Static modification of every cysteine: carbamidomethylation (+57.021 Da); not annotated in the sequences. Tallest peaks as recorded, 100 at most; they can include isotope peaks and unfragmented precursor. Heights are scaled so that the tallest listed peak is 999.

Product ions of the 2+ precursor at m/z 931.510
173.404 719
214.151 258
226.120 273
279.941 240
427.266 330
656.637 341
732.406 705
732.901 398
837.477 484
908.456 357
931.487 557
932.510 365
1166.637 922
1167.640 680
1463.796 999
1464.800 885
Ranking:
- STPLPSLPSQLGHTLTGR: possible
Neutral mass: 1861.005 Da
Fragment ions: 732.406 y14 2+, 837.477 y16 2+, 1166.637 y11, 1167.640 y11 13C, 1463.796 y14, 1464.800 y14 13C

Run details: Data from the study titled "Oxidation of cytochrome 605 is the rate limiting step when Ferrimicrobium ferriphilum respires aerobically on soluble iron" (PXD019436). In terms of species, the sample is from Ferrimicrobium acidiphilum DSM 19497. Recorded for this sample: strain: DSM 19497; material: cells. Digestion was done with trypsin. Instrument: Orbitrap Fusion; fragmentation: HCD.